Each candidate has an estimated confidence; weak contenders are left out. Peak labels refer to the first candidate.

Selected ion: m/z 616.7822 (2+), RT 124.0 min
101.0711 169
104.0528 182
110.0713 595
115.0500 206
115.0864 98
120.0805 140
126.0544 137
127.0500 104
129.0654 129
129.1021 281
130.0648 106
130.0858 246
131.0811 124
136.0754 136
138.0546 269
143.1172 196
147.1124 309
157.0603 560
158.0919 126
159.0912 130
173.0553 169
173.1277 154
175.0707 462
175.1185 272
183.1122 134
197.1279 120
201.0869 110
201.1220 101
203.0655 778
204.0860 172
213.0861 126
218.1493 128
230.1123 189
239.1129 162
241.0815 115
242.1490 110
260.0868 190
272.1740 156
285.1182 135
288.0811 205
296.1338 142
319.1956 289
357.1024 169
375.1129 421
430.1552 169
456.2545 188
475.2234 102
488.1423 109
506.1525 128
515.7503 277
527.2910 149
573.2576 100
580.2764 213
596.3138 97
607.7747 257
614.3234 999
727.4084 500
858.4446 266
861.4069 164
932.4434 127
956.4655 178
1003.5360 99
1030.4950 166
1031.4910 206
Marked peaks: 147.1124 [y1] | 218.1493 [y2] | 319.1956 [y3] | 456.2545 [y4] | 527.2910 [y5] | 614.3234 [y6] | 727.4084 [y7] | 858.4446 [y8] | 1030.4950 [y10] | 515.7503 [y10^2] | 203.0655 [b2] | 260.0868 [b3] | 375.1129 [b4] | 506.1525 [b5] | 129.1021 [y1-18] | 130.0858 [y1-17] | 201.1220 [y2-17] | 596.3138 [y6-18] | 357.1024 [b4-18] | 488.1423 [b5-18] | 175.0707 [a2] | 607.7747 [precursor-18^2] | 173.0553 [int. DG] | 239.1129 [int. HT] | 288.0811 [int. DGD] | 296.1338 [int. SAH] | 104.0528 [Imm-M] | 110.0713 [Imm-H] | 1031.4910 [y10+i]
Peptide call: SDGDMISAHTAK
Confidence in the match: firm
Chemical formula: C49H81N15O20S
Mass error: -0.4 ppm
Share of listed intensity explained: 59%
Bonds covered: 10 of 11
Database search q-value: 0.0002
Neutral mass: 1231.550 Da

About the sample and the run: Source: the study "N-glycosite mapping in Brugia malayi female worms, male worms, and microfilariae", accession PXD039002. Species of origin: Brugia malayi. Sample details: material: whole worms; time: adult male; treatment: PNGase F deglycosylation in 18O water; extract: total tryptic peptides (no enrichment). Proteolytic enzyme: trypsin. Tandem mass spectra were obtained on Q Exactive.